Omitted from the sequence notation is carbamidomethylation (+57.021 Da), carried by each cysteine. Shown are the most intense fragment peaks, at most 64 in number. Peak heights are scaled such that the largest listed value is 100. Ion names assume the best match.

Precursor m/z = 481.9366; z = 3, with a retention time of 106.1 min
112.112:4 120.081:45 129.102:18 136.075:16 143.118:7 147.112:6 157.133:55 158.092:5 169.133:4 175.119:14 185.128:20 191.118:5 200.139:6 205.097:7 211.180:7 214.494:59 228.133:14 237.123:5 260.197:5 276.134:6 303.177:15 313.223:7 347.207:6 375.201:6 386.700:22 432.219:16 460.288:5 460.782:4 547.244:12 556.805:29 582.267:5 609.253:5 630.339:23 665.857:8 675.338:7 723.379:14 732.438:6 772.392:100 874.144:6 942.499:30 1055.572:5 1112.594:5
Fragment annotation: 120.081 immonium F, 157.133 a2, 158.092 y1-NH3, 175.119 y1, 185.128 b2, 205.097 int(FG), 228.133 int(GLG), 276.134 int(AFG), 303.177 y2, 375.201 int(FGLG), 386.700 y6++, 432.219 y3, 547.244 y4, 556.805 y10++, 630.339 y11++, 665.857 y12++, 675.338 y5, 772.392 y6, 942.499 y8, 1112.594 y10
Candidate sequences:
* LAFGLGLPKDEQR, probability 0.99
Molecular formula: C65H106N18O19
Precursor mass error: -0.1 ppm
Cleavages seen: 10 of 12
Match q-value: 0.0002
Protein: Succinate--CoA ligase [ADP-forming] subunit beta (sucC, B9L5I6)
Protein positions: 163-175
Precursor neutral mass: 1442.788 Da

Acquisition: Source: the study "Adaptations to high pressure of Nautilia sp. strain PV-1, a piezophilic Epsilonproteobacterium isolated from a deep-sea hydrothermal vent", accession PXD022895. The sample analysed here came from Nautilia sp. PV-1. Cells lysed in Laemmli buffer with sonication and urea, SDS-PAGE gel bands trypsin-digested, peptides desalted on a precolumn and separated on a 75 µm nano column; label-free spectral counting on Q Exactive HF with nanoelectrospray. Experimental condition: strain: PV-1; material: cells; genome: NZ_CP026530. Digested with trypsin. The mass spectrometer was Q Exactive HF.